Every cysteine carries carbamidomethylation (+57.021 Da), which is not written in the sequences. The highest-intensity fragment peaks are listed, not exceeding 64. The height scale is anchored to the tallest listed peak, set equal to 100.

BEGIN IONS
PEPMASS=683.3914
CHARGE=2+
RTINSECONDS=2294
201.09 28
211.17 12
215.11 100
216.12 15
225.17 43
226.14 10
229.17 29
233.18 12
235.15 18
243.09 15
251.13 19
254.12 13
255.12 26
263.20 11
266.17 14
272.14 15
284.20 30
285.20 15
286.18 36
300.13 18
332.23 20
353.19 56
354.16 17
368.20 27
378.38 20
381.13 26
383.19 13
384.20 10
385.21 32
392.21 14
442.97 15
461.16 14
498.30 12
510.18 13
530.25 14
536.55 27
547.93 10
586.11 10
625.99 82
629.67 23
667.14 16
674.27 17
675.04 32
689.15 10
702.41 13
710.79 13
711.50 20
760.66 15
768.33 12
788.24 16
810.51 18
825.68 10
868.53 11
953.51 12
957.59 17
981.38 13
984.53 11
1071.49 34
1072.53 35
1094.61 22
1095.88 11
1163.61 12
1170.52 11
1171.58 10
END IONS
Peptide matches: {"DRHFQAILPLR": "firm"}
Chemical formula: C62H100N20O15; Calculated monoisotopic mass: 1364.7677 Da; Error: +0.4 ppm; Share of listed intensity explained: 27%; Bonds covered: 6 of 10; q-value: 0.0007; Protein match: DNA gyrase subunit B (gyrB, P05652); Residues: 441-451; Species: Bacillus subtilis; Order taken from the database: Q5-I7, P9-R11
Identified fragments: 385.21 (y(3)); 498.30 (y(4)); 810.51 (y(7)); 957.59 (y(8)); 1094.61 (y(9)); 547.93 (y(9)(2+)); 625.99 (y(10)(2+)); 272.14 (b(2)); 868.53 (b(7)); 981.38 (b(8)); 368.20 (y(3)-17); 254.12 (b(2)-18); 255.12 (b(2)-17); 392.21 (b(3)-17); 381.13 (a(3)); 674.27 (precursor-18(2+))

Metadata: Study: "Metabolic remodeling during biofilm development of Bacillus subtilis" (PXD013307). organism=Bacillus subtilis subsp. subtilis NCIB 3610 = ATCC 6051 = DSM 10. The sample: strain: NCIB 3610; material: pellicle biofilm cells; time: 32 h. The proteins underwent trypsin digestion. The data were collected using HCD fragmentation. Fragments were measured at unit resolution, so match them within 0.5 m/z.